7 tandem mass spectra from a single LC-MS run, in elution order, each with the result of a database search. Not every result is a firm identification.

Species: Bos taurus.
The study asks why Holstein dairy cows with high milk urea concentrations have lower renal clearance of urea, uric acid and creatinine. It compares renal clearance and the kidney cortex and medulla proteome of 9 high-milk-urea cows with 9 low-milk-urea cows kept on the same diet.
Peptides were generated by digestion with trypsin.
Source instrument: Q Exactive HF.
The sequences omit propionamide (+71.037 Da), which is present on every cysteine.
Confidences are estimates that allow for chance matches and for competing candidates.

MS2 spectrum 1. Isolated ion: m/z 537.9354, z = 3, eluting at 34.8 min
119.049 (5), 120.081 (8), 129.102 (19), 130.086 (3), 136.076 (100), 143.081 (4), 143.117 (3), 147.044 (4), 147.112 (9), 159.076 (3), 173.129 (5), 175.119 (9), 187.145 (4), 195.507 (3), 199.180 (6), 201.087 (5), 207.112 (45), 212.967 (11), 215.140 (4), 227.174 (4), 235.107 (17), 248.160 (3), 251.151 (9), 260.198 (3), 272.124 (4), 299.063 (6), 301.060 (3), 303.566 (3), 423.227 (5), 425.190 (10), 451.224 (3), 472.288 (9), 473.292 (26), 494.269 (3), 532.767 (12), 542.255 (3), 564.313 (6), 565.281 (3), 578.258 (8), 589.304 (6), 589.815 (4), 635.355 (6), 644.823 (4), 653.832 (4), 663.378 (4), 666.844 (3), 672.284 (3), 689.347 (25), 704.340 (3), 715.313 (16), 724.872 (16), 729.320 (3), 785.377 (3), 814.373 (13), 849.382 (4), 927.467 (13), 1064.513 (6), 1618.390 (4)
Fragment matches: 147.112: y1 +K; 248.160: y2 +T; 814.373: y6; 589.304: y9 2+ +LHL; 653.832: y10 2+ +E; 689.347: y11 2+ +A; 724.872: y12 2+ +A; 235.107: b2 +YA; 927.467: b8; 1064.513: b9 +H; 532.767: b9 2+; 129.102: y1-H2O; 130.086: y1-NH3; 644.823: y10-H2O 2+; 207.112: a2; 143.081: int(AA); 201.087: int(AE); 251.151: int(LH); 272.124: int(AAE); 136.076: immonium Y
ID: YAAELHLEHWNTK [0.75] / none of these [0.25]
Neutral mass: 1610.784 Da

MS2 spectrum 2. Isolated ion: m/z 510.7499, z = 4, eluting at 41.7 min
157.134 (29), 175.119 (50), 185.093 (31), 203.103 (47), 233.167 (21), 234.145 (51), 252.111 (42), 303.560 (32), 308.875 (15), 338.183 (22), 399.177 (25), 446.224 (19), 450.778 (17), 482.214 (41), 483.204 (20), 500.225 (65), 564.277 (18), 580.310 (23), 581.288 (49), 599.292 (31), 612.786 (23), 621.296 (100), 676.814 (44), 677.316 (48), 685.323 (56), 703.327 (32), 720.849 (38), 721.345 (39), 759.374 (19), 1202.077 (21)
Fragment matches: 175.119: y1 +R; 338.183: y2 +Y; 580.310: y4 +EI; 564.277: y8 2+; 621.296: y9 2+ +N; 685.323: y10 2+ +Q; 720.849: y11 2+ +A; 252.111: b2 +NH; 399.177: b3 +F; 500.225: b4 +T; 599.292: b5 +V; 677.316: y5-H2O; 612.786: y9-NH3 2+; 676.814: y10-NH3 2+; 482.214: b4-H2O; 483.204: b4-NH3; 581.288: b5-H2O; 721.345: y11 2+ 13C
ID: NHFTVAQNERFDEIYR isolated at M+1 [0.99]
Elemental formula: C90H131N27O28; Monoisotopic mass: 2037.9657 Da; Bonds covered: 10 of 15; Source protein: Sulfotransferase (SULT1C2, A0ABI0NTS0); Neutral mass: 2038.970 Da (M+1 peak)

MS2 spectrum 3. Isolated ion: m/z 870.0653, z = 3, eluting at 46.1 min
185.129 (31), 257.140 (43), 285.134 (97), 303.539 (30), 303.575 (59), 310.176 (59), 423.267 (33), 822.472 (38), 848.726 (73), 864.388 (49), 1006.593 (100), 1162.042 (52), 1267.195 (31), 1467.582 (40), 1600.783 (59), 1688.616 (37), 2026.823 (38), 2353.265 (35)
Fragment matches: 310.176: y2 +YK; 423.267: y3 +I; 1162.042: y20 2+; 285.134: b2 +HF; 1467.582: b13; 257.140: a2
ID: HFGCSSYSVANNEKEIM[Oxidation]AEIYK isolated at M+1 [0.55] / none of these [0.45]
Neutral mass: 2607.174 Da (M+1 peak)

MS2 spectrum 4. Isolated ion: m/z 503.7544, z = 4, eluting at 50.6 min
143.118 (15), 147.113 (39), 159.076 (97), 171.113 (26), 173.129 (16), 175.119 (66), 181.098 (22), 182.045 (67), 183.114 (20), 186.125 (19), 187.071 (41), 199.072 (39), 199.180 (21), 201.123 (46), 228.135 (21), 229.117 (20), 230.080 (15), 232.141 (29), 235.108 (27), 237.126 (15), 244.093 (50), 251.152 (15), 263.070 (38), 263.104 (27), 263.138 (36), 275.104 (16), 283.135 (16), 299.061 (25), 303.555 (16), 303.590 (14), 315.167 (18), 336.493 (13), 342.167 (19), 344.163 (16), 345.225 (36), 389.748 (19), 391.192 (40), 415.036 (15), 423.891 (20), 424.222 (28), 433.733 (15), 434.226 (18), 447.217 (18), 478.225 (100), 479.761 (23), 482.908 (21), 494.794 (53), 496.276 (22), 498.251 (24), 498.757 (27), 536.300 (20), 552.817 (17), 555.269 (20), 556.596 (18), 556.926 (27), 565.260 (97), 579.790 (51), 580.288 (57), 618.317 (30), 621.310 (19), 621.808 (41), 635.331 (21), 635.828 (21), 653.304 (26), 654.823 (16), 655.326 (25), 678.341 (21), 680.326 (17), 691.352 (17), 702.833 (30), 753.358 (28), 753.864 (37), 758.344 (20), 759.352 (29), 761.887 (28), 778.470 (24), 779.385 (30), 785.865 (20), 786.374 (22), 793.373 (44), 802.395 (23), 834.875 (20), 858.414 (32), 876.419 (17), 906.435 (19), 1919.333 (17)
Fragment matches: 175.119: y1 +R; 391.192: y3 +SE; 478.225: y4 +S; 565.260: y5 +S; 283.135: y5 2+; 678.341: y6 +L; 793.373: y7 +D; 906.435: y8 +L; 654.823: y11 2+ +HQH; 761.887: y13 2+ +TL; 263.070: b2 +DM[Oxidation]; 702.833: y12-NH3 2+; 753.358: y13-NH3 2+; 199.072: b2-CH4SO; 802.395: b14-NH3 2+; 655.326: y11 2+ 13C; 753.864: y13-NH3 2+ 13C
ID: DM[Oxidation]LLTLHQHLDLSSSER isolated at M+1 [0.99]
Elemental formula: C84H139N25O30S; Monoisotopic mass: 2009.9840 Da; Bonds covered: 10 of 16; Source protein: Protein kinase C and casein kinase substrate in neurons 3 (PACSIN3, A0AAA9TSI6); Neutral mass: 2010.988 Da (M+1 peak)

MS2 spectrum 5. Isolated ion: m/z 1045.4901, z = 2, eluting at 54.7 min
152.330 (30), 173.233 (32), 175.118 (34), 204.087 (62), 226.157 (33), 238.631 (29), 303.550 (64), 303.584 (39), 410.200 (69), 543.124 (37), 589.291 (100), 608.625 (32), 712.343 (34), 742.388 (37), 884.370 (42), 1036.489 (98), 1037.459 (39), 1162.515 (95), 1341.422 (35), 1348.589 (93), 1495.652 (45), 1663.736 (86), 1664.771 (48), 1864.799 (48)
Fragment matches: 175.118: y1 +R; 589.291: y5; 1162.515: y10; 1348.589: y11 +W; 1495.652: y12 +F; 1663.736: y14 +PA; 1864.799: y16 +SN; 226.157: b2 +KP; 742.388: b7; 410.200: b4-NH3; 1036.489: prec-H2O 2+
ID: KPSNPAFWWTNGN[Deamidated]GEEVR [0.80] / KPSNPAFWWTN[Deamidated]GNGEEVR [0.05]
The fragments leave the site open.
Source protein: medium-chain acyl-CoA ligase (ACSM3, F1MES1); Neutral mass: 2088.966 Da

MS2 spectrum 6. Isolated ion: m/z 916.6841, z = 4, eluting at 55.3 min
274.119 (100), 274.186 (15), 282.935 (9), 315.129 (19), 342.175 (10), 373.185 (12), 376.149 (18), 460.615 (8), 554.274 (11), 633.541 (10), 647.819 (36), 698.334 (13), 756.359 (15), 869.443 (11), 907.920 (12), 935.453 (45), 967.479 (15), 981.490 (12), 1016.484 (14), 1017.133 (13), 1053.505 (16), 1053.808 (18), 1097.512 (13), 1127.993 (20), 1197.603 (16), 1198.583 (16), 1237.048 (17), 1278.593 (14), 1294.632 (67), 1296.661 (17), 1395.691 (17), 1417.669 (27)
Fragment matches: 274.186: y2 +VR; 756.359: y6; 869.443: y7 +L; 1197.603: y10 +EQA; 1294.632: y11 +P; 647.819: y11 2+; 1395.691: y12 +T; 698.334: y12 2+; 935.453: y16 2+; 967.479: y26 3+; 1016.484: y27 3+ +M[Oxidation]; 274.119: b2 +SW; 373.185: b3 +V; 342.175: int(VNQ); 376.149: int(PYD)
ID: SWVNQM[Oxidation]ESQTGEASKLPYDVTPEQALSHEEVR isolated at M+2 [0.85] / none of these [0.15]
Elemental formula: C156H241N43O57S; Monoisotopic mass: 3660.7002 Da; Bonds covered: 11 of 31; Source protein: Ras GTPase-activating-like protein IQGAP1 (IQGAP1, A0A3Q1MIB0); Neutral mass: 3662.707 Da (M+2 peak)

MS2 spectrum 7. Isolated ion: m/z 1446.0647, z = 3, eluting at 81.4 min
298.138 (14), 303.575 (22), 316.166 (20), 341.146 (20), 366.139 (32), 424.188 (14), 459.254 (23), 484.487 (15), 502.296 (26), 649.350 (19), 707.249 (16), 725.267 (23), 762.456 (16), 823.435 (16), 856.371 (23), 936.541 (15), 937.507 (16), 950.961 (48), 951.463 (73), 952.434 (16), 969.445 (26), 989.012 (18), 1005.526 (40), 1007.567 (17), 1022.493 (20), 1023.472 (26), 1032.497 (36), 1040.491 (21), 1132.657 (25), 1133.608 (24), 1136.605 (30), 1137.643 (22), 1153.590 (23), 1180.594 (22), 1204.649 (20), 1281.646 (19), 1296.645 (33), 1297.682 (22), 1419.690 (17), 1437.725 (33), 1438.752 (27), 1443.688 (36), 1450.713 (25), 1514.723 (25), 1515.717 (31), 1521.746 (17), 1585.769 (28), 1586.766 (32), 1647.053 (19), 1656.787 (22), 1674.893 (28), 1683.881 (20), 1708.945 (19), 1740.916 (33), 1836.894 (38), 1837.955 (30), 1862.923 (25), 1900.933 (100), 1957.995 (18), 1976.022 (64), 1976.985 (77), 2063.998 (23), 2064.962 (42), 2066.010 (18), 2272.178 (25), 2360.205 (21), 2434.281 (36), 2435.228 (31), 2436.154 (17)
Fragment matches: 502.296: y4; 762.456: y6 +LF; 1005.526: y8 +NE; 1133.608: y9 +Q; 1296.645: y10 +Y; 1443.688: y11 +M[Oxidation]; 1514.723: y12 +A; 1585.769: y13 +A; 1656.787: y14 +A; 1900.933: y16 +PF; 950.961: y16 2+; 2063.998: y17 +Y; 1032.497: y17 2+; 856.371: b8; 969.445: b9 +L; 1040.491: b10 +A; 1153.590: b11 +L; 1281.646: b12 +Q; 1437.725: b13 +R; 1862.923: b17; 1976.022: b18 +L; 2434.281: b22; 1837.955: y32-H2O 2+; 2066.010: y36-NH3 2+; 725.267: b7-H2O; 952.434: b9-NH3; 1022.493: b10-H2O; 1023.472: b10-NH3; 1957.995: b18-H2O; 298.138: int(PEA); 316.166: int(PFA); 341.146: int(PEN); 951.463: y16 2+ 13C; 1515.717: y12 13C; 1586.766: y13 13C
ID: EGDPENTLLALQRPEAQLPVVYPFAAAM[Oxidation]YQNELFNLQK isolated at M+2 [0.85] / EGDPENTLLALQRPEAQ[Deamidated]LPVVYPFAAAM[Oxidation]YQNELFNLQK isolated at M+1 [0.10]
A deamidated peptide is hard to tell from a heavier isotope of the unmodified one.
Elemental formula: C196H301N49O60S; Monoisotopic mass: 4333.1729 Da; Bonds covered: 19 of 37; Source protein: IQ motif containing GTPase activating protein 2 (IQGAP2, A0AAA9TLU6); Neutral mass: 4335.172 Da (M+2 peak)